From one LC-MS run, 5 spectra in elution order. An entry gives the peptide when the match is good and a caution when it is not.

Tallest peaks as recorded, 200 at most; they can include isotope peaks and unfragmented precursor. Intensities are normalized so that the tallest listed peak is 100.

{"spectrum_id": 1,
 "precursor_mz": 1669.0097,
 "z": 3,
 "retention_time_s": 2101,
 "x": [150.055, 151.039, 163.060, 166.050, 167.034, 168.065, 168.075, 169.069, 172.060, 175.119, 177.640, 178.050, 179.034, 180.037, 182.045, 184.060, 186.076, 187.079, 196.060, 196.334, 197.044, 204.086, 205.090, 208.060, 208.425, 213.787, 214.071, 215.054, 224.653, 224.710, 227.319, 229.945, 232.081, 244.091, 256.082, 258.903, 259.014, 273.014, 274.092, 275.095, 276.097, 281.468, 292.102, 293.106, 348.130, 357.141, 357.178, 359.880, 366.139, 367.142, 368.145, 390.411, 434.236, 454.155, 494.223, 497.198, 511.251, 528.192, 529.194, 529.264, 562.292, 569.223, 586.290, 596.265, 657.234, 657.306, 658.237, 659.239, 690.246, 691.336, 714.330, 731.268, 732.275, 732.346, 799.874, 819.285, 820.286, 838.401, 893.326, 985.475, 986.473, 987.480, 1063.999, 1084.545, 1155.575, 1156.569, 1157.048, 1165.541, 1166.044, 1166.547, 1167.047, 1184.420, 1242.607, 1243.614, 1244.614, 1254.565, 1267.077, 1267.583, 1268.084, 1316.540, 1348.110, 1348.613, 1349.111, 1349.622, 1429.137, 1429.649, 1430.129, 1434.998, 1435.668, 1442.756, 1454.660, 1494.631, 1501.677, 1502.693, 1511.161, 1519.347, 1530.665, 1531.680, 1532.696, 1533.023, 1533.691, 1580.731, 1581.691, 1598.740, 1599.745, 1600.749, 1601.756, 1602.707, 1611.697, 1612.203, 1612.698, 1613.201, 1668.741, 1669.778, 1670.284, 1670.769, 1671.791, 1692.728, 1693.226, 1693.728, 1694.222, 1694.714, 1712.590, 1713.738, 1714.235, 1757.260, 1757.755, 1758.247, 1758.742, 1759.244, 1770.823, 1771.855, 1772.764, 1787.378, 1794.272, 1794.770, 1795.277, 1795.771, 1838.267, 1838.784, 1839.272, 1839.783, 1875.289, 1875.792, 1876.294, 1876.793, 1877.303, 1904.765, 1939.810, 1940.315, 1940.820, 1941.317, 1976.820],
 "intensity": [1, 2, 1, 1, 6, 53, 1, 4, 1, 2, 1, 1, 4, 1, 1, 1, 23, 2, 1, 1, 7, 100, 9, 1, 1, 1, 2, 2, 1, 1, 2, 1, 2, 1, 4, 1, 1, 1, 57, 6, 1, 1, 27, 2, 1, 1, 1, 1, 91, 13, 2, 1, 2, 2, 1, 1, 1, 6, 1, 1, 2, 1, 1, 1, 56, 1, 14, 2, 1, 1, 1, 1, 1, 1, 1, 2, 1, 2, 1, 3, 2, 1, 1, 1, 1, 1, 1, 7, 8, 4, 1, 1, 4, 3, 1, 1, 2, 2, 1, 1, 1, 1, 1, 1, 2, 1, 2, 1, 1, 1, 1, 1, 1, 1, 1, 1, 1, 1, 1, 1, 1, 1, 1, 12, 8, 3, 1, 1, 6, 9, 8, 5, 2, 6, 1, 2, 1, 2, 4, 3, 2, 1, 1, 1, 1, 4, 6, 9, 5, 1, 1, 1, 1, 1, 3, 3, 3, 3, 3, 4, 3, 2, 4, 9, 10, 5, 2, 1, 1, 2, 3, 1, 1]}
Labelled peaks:
175.119,y1+ +R
434.236,y4+ +GTT
562.292,y5+ +Q
691.336,y6+ +E
838.401,y7+ +F
985.475,y8+ +F
1084.545,y9+ +V
1242.607,y11+ +SA
1598.740,y15+
1770.823,y17+ +TA
168.065,HexNAc-2H2O oxonium
186.076,HexNAc-H2O oxonium
204.086,HexNAc oxonium
274.092,NeuAc-H2O oxonium
292.102,NeuAc oxonium
366.139,HexHexNAc oxonium
528.192,Hex2HexNAc oxonium
657.234,HexHexNAcNeuAc oxonium
1165.541,Y1++
1267.077,Y2++
1348.110,Y3++
1429.137,Y4++
357.141,internal-PGSD
169.069,HexNAc-2H2O oxonium isotope
187.079,HexNAc-H2O oxonium isotope
205.090,HexNAc oxonium isotope
275.095,NeuAc-H2O oxonium isotope
276.097,NeuAc-H2O oxonium 2nd isotope
293.106,NeuAc oxonium isotope
367.142,HexHexNAc oxonium isotope
368.145,HexHexNAc oxonium 2nd isotope
529.194,Hex2HexNAc oxonium isotope
658.237,HexHexNAcNeuAc oxonium isotope
659.239,HexHexNAcNeuAc oxonium 2nd isotope
986.473,y8+ isotope
987.480,y8+ 2nd isotope
1166.044,Y1++ isotope
1166.547,Y1++ 2nd isotope
1167.047,Y1++ 3rd isotope
1243.614,y11+ isotope
1244.614,y11+ 2nd isotope
1267.583,Y2++ isotope
1268.084,Y2++ 2nd isotope
1348.613,Y3++ isotope
1349.111,Y3++ 2nd isotope
1349.622,Y3++ 3rd isotope
1429.649,Y4++ isotope
1599.745,y15+ isotope
1600.749,y15+ 2nd isotope
1601.756,y15+ 3rd isotope
Assignment: ENLTAPGSDSAVFFEQGTTR, glycosylated (about 2878 Da of glycan, composition uncertain)
Estimated probability: 90%

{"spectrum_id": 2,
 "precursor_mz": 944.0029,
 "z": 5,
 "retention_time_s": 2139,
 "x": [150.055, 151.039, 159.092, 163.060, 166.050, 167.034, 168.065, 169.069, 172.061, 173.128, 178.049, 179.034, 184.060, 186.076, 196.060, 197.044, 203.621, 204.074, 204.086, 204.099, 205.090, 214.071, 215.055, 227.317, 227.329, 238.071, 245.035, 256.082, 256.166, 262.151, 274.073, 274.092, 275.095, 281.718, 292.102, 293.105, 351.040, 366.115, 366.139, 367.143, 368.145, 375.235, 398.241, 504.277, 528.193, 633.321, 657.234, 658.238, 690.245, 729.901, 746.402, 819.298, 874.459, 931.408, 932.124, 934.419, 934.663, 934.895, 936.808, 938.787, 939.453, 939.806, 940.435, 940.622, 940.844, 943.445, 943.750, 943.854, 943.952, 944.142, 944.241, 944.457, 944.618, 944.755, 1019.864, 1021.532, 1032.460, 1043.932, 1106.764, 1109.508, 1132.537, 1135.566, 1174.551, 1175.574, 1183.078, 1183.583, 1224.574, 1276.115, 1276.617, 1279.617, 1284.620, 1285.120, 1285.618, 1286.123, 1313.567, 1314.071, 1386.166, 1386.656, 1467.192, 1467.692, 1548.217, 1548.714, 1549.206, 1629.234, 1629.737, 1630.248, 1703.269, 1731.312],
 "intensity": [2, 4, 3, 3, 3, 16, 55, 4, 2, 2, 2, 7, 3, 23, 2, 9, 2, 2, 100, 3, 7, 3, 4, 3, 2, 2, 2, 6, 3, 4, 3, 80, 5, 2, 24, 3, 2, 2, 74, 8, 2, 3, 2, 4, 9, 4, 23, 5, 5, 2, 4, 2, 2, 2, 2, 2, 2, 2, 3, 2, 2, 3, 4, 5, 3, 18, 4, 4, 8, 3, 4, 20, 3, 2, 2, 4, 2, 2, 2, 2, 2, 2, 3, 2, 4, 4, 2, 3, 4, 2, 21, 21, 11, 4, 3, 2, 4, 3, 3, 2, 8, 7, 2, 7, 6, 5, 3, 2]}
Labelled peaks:
262.151,y2+ +SR
375.235,y3+ +I
504.277,y4+ +E
633.321,y5+ +E
746.402,y6+ +L
874.459,y7+ +Q
1021.532,y8+ +F
1135.566,y9+ +N
1279.617,y11+ +GS
256.166,b3+ +AAL
398.241,b5+ +AA
168.065,HexNAc-2H2O oxonium
186.076,HexNAc-H2O oxonium
204.086,HexNAc oxonium
366.139,HexHexNAc oxonium
528.193,Hex2HexNAc oxonium
1032.460,Y4+++
1183.078,Y0++
1284.620,Y1++
1386.166,Y2++
1467.192,Y3++
1548.217,Y4++
1629.234,Y5++
169.069,HexNAc-2H2O oxonium isotope
205.090,HexNAc oxonium isotope
367.143,HexHexNAc oxonium isotope
368.145,HexHexNAc oxonium 2nd isotope
1183.583,Y0++ isotope
1285.120,Y1++ isotope
1285.618,Y1++ 2nd isotope
1286.123,Y1++ 3rd isotope
1386.656,Y2++ isotope
1467.692,Y3++ isotope
1548.714,Y4++ isotope
1549.206,Y4++ 2nd isotope
1629.737,Y5++ isotope
1630.248,Y5++ 2nd isotope
Assignment: AALAAFNAQNNGSNFQLEEISR plus an N-glycan near 2351 Da; its composition is open
Estimated probability: 90%

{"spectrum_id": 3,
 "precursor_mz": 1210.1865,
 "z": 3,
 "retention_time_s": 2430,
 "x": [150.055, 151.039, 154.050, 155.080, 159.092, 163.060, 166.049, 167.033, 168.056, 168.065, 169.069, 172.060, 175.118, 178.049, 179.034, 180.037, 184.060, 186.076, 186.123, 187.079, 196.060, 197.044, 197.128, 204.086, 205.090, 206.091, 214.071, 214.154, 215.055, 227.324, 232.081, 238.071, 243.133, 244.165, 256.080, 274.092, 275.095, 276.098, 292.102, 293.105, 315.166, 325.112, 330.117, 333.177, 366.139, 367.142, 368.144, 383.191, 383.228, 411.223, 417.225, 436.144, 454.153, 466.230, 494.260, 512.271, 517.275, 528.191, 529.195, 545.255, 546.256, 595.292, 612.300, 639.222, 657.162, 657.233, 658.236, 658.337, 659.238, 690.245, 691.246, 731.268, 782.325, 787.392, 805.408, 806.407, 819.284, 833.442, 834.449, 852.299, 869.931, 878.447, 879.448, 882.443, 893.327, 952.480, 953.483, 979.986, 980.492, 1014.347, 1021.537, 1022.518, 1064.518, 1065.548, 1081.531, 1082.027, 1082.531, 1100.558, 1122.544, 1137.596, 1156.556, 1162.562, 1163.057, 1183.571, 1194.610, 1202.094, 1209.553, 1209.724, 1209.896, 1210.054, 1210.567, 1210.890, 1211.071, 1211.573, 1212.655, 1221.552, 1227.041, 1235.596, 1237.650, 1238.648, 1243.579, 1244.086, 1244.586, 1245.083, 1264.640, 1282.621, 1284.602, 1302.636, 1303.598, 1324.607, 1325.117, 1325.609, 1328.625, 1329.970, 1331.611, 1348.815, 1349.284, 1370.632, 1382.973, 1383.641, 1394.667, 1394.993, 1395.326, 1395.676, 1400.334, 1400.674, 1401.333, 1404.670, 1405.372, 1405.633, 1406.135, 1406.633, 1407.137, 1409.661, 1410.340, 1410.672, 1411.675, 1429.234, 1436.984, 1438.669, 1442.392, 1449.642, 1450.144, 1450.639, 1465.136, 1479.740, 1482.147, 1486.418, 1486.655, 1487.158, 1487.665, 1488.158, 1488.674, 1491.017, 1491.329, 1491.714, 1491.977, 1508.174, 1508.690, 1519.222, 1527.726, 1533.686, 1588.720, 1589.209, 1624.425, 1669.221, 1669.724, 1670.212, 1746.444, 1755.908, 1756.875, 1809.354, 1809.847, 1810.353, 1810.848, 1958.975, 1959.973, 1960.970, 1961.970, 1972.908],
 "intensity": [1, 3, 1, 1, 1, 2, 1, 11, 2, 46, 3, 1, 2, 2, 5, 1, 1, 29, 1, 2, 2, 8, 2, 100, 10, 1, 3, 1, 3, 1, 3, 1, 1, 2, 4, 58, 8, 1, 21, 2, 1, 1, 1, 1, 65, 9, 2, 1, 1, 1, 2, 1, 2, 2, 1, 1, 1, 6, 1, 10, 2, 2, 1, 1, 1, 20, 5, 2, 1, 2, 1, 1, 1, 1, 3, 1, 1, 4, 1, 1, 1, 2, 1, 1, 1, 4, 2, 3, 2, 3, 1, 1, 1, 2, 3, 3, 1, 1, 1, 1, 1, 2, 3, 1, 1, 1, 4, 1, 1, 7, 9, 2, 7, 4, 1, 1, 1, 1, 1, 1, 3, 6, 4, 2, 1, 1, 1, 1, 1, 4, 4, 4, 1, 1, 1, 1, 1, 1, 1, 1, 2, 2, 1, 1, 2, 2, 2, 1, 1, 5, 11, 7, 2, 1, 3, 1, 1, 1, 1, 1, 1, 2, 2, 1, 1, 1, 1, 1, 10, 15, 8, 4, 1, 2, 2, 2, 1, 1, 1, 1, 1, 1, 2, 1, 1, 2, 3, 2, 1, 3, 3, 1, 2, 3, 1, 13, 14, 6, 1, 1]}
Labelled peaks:
545.255,y5+
658.337,y6+ +L
805.408,y7+ +F
952.480,y8+ +F
1065.548,y9+ +I
1479.740,y14+
186.123,y2-H2O+
315.166,y3-H2O+
787.392,b8-NH3+
1081.531,b10-NH3+
1194.610,b11-NH3+
168.065,HexNAc-2H2O oxonium
186.076,HexNAc-H2O oxonium
204.086,HexNAc oxonium
274.092,NeuAc-H2O oxonium
292.102,NeuAc oxonium
366.139,HexHexNAc oxonium
528.191,Hex2HexNAc oxonium
657.233,HexHexNAcNeuAc oxonium
878.447,Y0++
979.986,Y1++
1162.562,Y3++
1243.579,Y4++
1324.607,Y5++
1755.908,Y0+
1958.975,Y1+
169.069,HexNAc-2H2O oxonium isotope
187.079,HexNAc-H2O oxonium isotope
205.090,HexNAc oxonium isotope
206.091,HexNAc oxonium 2nd isotope
275.095,NeuAc-H2O oxonium isotope
276.098,NeuAc-H2O oxonium 2nd isotope
293.105,NeuAc oxonium isotope
367.142,HexHexNAc oxonium isotope
368.144,HexHexNAc oxonium 2nd isotope
529.195,Hex2HexNAc oxonium isotope
546.256,y5+ isotope
658.236,HexHexNAcNeuAc oxonium isotope
659.238,HexHexNAcNeuAc oxonium 2nd isotope
806.407,y7+ isotope
953.483,y8+ isotope
980.492,Y1++ isotope
1082.531,b10-NH3+ isotope
1163.057,Y3++ isotope
1244.086,Y4++ isotope
1244.586,Y4++ 2nd isotope
1245.083,Y4++ 3rd isotope
1325.117,Y5++ isotope
1325.609,Y5++ 2nd isotope
1959.973,Y1+ isotope
1960.970,Y1+ 2nd isotope
1961.970,Y1+ 3rd isotope
Assignment: YLGN[Glycan:HexNAc3Hex6NeuAc1]ATAIFFLPDEGK
Estimated probability: 90%
Calculated mass: 3627.5384 Da; Mass error: -0.2 ppm; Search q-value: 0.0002; Residues the ladder does not order: Y1-L2, G3-A7, P12-K16

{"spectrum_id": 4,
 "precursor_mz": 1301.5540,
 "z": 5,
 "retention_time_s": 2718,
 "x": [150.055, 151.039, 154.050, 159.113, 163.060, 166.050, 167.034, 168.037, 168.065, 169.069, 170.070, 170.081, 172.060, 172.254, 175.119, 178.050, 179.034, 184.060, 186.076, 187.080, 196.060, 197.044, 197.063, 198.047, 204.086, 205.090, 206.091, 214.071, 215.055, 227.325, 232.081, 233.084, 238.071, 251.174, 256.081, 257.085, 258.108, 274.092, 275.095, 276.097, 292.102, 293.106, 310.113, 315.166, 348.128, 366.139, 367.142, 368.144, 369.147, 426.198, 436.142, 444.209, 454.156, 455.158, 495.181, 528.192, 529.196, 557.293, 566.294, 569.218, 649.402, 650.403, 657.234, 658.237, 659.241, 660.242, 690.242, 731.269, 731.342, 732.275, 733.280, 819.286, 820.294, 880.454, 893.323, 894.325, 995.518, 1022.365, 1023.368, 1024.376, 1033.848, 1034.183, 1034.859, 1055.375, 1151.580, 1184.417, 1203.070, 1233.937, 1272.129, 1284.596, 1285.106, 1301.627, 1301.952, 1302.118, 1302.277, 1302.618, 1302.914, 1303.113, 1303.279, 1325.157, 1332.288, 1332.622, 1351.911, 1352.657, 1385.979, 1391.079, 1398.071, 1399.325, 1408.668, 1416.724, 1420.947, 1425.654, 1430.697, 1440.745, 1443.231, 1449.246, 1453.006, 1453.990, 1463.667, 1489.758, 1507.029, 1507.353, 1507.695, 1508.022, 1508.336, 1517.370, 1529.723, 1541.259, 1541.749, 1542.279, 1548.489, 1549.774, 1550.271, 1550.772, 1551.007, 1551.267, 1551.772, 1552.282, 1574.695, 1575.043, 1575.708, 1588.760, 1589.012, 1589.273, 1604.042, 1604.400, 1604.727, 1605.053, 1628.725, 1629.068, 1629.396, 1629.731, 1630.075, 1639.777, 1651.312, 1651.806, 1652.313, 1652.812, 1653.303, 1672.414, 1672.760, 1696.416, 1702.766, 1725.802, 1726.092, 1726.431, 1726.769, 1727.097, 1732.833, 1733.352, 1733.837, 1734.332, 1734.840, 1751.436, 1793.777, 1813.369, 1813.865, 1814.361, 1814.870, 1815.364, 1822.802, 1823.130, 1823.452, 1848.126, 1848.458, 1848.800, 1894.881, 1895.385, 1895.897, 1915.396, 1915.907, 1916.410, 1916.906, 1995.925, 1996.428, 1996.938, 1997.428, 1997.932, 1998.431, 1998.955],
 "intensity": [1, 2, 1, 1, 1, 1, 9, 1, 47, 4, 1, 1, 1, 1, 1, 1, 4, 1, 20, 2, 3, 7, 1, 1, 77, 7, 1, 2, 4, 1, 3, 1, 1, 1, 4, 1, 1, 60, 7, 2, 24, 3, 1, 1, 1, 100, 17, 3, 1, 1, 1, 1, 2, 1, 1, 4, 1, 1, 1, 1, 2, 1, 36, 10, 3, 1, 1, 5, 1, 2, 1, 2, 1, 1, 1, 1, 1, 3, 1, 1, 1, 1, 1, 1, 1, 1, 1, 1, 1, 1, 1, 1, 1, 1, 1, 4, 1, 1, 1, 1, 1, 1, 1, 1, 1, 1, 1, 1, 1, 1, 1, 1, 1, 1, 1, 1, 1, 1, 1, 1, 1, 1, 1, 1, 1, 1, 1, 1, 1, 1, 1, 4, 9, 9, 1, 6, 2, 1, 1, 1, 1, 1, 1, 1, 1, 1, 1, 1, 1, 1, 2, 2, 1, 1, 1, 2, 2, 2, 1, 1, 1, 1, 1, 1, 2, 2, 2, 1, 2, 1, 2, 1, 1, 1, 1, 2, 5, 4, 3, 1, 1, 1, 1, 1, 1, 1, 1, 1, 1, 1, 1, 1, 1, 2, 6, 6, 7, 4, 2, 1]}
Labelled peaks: no ion series assigned
Assignment: unassigned

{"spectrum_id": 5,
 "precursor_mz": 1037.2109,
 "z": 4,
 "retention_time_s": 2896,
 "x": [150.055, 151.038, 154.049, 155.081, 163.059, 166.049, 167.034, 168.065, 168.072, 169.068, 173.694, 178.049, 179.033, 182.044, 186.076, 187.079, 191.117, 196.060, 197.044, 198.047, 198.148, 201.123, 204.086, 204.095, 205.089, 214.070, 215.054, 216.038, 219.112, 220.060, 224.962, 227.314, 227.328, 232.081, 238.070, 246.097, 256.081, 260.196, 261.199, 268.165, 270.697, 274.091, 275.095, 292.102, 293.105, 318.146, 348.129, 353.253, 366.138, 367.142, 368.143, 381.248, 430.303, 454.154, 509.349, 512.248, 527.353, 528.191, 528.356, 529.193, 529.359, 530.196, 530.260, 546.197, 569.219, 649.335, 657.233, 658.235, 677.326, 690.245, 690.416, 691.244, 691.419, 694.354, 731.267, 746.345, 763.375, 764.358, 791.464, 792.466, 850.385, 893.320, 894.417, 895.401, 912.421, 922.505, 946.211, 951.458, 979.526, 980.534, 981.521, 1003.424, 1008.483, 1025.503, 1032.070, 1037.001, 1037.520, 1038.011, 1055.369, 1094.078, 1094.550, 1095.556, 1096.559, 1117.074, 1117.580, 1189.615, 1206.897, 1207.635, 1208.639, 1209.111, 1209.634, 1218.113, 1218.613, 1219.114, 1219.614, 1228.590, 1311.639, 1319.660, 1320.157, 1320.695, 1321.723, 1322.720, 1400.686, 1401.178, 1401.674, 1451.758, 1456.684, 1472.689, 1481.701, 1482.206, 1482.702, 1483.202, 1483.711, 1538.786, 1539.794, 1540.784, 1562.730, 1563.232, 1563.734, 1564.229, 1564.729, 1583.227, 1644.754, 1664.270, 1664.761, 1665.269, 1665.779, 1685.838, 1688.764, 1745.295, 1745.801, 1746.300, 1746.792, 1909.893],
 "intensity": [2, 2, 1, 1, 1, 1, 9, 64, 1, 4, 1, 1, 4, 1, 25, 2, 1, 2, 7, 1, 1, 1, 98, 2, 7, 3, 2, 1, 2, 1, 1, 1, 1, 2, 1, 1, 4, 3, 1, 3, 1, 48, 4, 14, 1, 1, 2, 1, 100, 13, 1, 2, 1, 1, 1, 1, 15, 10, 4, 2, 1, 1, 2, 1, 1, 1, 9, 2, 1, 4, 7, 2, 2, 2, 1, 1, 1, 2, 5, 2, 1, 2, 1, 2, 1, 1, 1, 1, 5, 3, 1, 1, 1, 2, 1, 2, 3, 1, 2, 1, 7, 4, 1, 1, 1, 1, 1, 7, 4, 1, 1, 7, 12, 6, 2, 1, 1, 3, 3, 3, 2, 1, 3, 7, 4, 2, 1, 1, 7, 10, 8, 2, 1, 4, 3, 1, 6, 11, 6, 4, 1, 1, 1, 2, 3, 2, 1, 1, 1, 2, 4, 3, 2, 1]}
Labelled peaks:
260.196,y2+ +IK
527.353,y5+ +PGI
690.416,y6+ +Y
791.464,y7+ +T
922.505,y8+ +M
979.526,y9+ +G
1094.550,y10+ +D
1207.635,y11+ +I
1451.758,y13+ +MI
1538.786,y14+ +S
219.112,b2+ +AF
694.354,b6+
1025.503,b9+ +SMI
530.260,b5-NH3+
764.358,b7-NH3+
894.417,b8-H2O+
895.401,b8-NH3+
1008.483,b9-NH3+
1688.764,b15-NH3+
168.065,HexNAc-2H2O oxonium
186.076,HexNAc-H2O oxonium
204.086,HexNAc oxonium
274.091,NeuAc-H2O oxonium
292.102,NeuAc oxonium
366.138,HexHexNAc oxonium
528.191,Hex2HexNAc oxonium
657.233,HexHexNAcNeuAc oxonium
1218.113,Y1++
1319.660,Y2++
1400.686,Y3++
1481.701,Y4++
1562.730,Y5++
155.081,internal-PG
268.165,internal-PGI
318.146,internal-YPG
381.248,internal-PGII
169.068,HexNAc-2H2O oxonium isotope
187.079,HexNAc-H2O oxonium isotope
205.089,HexNAc oxonium isotope
261.199,y2+ isotope
275.095,NeuAc-H2O oxonium isotope
293.105,NeuAc oxonium isotope
367.142,HexHexNAc oxonium isotope
368.143,HexHexNAc oxonium 2nd isotope
528.356,y5+ isotope
529.193,Hex2HexNAc oxonium isotope
529.359,y5+ 2nd isotope
530.196,Hex2HexNAc oxonium 2nd isotope
658.235,HexHexNAcNeuAc oxonium isotope
691.419,y6+ isotope
792.466,y7+ isotope
980.534,y9+ isotope
1095.556,y10+ isotope
1096.559,y10+ 2nd isotope
1208.639,y11+ isotope
1209.634,y11+ 2nd isotope
1218.613,Y1++ isotope
1219.114,Y1++ 2nd isotope
1219.614,Y1++ 3rd isotope
1320.157,Y2++ isotope
1401.178,Y3++ isotope
1401.674,Y3++ 2nd isotope
1482.206,Y4++ isotope
1482.702,Y4++ 2nd isotope
1483.202,Y4++ 3rd isotope
1539.794,y14+ isotope
1563.232,Y5++ isotope
1563.734,Y5++ 2nd isotope
1564.229,Y5++ 3rd isotope
Assignment: AFITN[Glycan:HexNAc4Hex5NeuAc1]FSMIIDGMTYPGIIK
Estimated probability: 90%
Calculated mass: 4144.8141 Da; Mass error: +0.1 ppm; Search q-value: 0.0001; Residues the ladder does not order: A1-F2, I3-F6, M8-I9, P16-I18, I19-K20

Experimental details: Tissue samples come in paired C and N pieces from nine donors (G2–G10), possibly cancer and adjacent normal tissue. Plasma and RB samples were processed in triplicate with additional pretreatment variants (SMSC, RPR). Sample details: material: plasma. Proteins were digested with trypsin. The technique used to fragment the peptides was HCD.